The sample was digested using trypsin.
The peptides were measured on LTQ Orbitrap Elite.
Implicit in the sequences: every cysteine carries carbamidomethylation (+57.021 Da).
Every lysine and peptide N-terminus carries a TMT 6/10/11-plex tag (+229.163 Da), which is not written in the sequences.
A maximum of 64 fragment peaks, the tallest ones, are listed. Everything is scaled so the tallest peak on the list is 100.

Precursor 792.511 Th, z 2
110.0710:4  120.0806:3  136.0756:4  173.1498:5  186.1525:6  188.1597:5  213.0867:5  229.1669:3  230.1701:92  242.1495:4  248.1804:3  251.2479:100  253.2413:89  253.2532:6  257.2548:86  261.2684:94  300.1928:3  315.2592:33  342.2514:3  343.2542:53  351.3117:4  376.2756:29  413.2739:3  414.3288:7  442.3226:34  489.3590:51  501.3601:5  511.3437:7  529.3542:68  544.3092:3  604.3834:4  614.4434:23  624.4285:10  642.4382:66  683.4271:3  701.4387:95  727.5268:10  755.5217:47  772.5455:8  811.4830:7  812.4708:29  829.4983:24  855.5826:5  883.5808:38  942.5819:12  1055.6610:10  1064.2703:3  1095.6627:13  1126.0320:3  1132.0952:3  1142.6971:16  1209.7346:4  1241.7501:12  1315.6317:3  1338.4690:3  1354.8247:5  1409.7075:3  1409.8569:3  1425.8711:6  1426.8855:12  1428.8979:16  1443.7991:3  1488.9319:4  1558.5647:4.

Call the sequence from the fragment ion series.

Precursor at m/z 792.511 and 2+, hence neutral mass 1583.007 Da.

y ions: C-terminus first, starting mass water plus a proton (19.018):
y1 376.2756: +357.2578 = K(+229.16)
y2 489.3590: +113.0834 = L/I
y3 604.3834: +115.0244 = D
y4 701.4387: +97.0553 = P
y5 829.4983: +128.0596 = Q
y6 942.5819: +113.0836 = L/I
y7 1055.6610: +113.0791 = L/I
y8 1142.6971: +87.0361 = S
From the final y ion to the full peptide (MH+): 441.32 = a mass that would fit L/I + V, after taking off the terminal +229.16

b ladder, read from the N-terminal end, beginning with a proton (1.007):
b1 343.2542: +342.2469 = L/I with the terminal +229.16
b2 442.3226: +99.0684 = V
b3 529.3542: +87.0316 = S
b4 642.4382: +113.0840 = L/I
b5 755.5217: +113.0835 = L/I
b6 883.5808: +128.0591 = Q
b8 1095.6627: +212.0819 = a mass that would fit D + P
Mass difference, last b ion to MH+ minus H2O: 470.34 = a mass that would fit K(+229.16) + L/I

We match the spectrum to LVSLIQPDIK, calculated mass 1583.006 Da. The mass differences alone cannot distinguish L from I.

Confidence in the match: 99%
Explained peaks:
* 701.4387 = y4
* 230.1701 = intact tag
* 529.3542 = b3
* 642.4382 = b4
* 343.2542 = b1
* 489.3590 = y2
* 755.5217 = b5
* 883.5808 = b6
* 442.3226 = b2
* 315.2592 = a1
* 812.4708 = y5-NH3
* 376.2756 = y1
* 829.4983 = y5
* 614.4434 = a4
* 1142.6971 = y8
* 1095.6627 = b8
* 942.5819 = y6
* 1055.6610 = y7
* 624.4285 = b4-H2O
* 727.5268 = a5
* 811.4830 = y5-H2O
* 414.3288 = a2
* 511.3437 = b3-H2O
* 213.0867 = internal-PD
* 501.3601 = a3
* 855.5826 = a6
* 604.3834 = y3
* 242.1495 = internal-IQ
* 413.2739 = internal-VSLI
* 683.4271 = y4-H2O
* 300.1928 = internal-VSL